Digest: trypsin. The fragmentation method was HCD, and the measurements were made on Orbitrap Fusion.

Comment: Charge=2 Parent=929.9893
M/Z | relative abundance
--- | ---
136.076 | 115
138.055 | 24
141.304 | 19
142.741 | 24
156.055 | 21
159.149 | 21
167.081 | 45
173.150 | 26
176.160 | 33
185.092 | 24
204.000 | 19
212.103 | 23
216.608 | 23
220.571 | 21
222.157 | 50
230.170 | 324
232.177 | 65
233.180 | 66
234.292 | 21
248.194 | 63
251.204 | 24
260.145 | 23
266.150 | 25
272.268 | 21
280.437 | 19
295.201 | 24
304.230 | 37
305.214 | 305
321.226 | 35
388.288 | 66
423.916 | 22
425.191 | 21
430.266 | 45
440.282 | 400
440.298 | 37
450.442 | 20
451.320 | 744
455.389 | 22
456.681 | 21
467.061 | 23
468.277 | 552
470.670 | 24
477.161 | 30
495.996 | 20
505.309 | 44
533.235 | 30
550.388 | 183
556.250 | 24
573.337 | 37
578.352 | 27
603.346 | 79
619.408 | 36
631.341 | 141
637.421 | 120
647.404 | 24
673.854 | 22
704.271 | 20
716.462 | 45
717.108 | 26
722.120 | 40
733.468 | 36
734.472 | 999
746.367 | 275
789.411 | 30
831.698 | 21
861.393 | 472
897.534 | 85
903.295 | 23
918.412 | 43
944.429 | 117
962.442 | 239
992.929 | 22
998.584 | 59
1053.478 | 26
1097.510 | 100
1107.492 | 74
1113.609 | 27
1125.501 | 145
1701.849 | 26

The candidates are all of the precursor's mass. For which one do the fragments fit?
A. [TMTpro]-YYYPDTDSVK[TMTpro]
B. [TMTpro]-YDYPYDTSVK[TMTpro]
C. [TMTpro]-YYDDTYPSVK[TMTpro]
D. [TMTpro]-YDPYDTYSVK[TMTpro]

C fits best.

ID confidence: 99%
Assigned peaks: immonium Y 136.08; internal PS-H2O 167.08; internal PS 185.09; tag ion 305.21; a1 440.28; y1 451.32; b1 468.28; y2 550.39; a2 603.35; y3-H2O 619.41; b2 631.34; y3 637.42; y4-H2O 716.46; y4 734.47; b3 746.37; b4 861.39; y5 897.53; b5-H2O 944.43; b5 962.44; y6 998.58; a6 1097.51; b6-H2O 1107.49; y7 1113.61; b6 1125.50